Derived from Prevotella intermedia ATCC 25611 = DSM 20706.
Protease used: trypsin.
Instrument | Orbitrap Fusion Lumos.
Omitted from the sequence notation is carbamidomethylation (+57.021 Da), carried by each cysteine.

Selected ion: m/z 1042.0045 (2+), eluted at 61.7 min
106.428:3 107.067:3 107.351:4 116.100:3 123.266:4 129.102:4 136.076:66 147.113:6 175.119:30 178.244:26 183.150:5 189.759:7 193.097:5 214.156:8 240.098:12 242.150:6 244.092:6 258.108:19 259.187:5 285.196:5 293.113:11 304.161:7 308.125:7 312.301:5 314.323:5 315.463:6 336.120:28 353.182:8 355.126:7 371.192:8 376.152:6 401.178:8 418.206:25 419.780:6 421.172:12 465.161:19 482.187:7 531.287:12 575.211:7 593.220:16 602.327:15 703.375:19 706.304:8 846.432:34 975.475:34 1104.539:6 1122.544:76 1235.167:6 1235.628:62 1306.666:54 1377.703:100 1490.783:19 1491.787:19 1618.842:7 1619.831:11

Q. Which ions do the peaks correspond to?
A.
y1+ +R: 175.119
y2+ +E: 304.161
y3+ +N: 418.206
y4+ +I: 531.287
y5+ +A: 602.327
y6+ +T: 703.375
y7+ +E(me): 846.432
y8+ +E: 975.475
y9+ +F: 1122.544
y10+ +L: 1235.628
y11+ +A: 1306.666
y12+ +A: 1377.703
y13+ +I: 1490.783
y14+ +Q: 1618.842
b3+ +DGY: 336.120
b4+ +E: 465.161
b5+ +Q: 593.220
b6+ +I: 706.304
y3-NH3+: 401.178
y9-H2O+: 1104.539
b5-H2O+: 575.211
a3+: 308.125
int QI-CO: 214.156
int EQ-H2O: 240.098
int QI: 242.150
int NE: 244.092
int EQ: 258.108
int YE: 293.113
int EQI-H2O: 353.182
int EQI: 371.192
int YEQ: 421.172
imm(Y): 136.076
y13+ M+1: 1491.787

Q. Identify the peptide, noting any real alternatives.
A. DGYEQIAALFEE(me)TAINER
Estimated probability: 90%
Next best: none close

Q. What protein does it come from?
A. Rubrerythrin (CUC04_08700, A0A2G9ICF5), residues 74 to 91; the same sequence is also encoded elsewhere (other genes: 8).

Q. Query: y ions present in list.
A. y1, y2, y3, y4, y5, y6, y7, y8, y9, y10, y11, y12, y13 and y14.